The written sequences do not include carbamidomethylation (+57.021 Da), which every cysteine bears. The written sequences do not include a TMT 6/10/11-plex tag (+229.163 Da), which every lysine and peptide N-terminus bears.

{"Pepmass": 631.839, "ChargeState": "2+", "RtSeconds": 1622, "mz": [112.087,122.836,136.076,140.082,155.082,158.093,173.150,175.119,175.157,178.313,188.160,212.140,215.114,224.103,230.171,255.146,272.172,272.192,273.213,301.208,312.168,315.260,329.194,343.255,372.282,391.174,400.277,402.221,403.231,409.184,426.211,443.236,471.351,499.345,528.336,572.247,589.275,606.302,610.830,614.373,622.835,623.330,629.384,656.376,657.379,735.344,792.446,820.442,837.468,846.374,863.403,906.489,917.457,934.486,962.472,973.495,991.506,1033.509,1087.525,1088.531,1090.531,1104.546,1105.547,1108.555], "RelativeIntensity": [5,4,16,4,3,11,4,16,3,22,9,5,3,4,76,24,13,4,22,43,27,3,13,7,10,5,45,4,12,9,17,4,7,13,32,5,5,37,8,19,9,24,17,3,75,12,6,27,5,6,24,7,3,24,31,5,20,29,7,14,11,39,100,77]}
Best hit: AVQEYNGPR
Confidence: 0.99
Competing matches: none close
Modified residues: only the fixed ones | Chemical formula: C52[13C]4H88N15[15N]O17 | Calculated mass: 1261.6618 Da | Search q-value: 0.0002 | Precursor neutral mass: 1261.663 Da
Fragment matches: y1 +R 175.119, y2 +P 272.172, y3 +G 329.194, y4 +N 443.236, y5 +Y 606.302, y6 +E 735.344, y7 +Q 863.403, y8 +V 962.472, b1 +A 301.208, b2 +V 400.277, b3 +Q 528.336, b4 +E 657.379, b5 +Y 820.442, b6 +N 934.486, b7 +G 991.506, y1-NH3 158.093, y2-NH3 255.146, y3-NH3 312.168, y4-NH3 426.211, y5-NH3 589.275, y7-NH3 846.374, b6-NH3 917.457, b7-H2O 973.495, a1 273.213, a2 372.282, a4 629.384, a5 792.446, a6 906.489, precursor-H2O^2 622.835, precursor-NH3^2 623.330, internal GP 155.082, R-NH3 immonium 112.087, Y immonium 136.076, whole tag 230.171

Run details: Species: Arabidopsis thaliana. Recorded for this sample: strain: Col-4; material: seedlings; genotype: wild type; medium: half-strength Murashige and Skoog, 1% sucrose, agar; fraction: 5. Enzyme: trypsin. Measured on Orbitrap Fusion Lumos (HCD).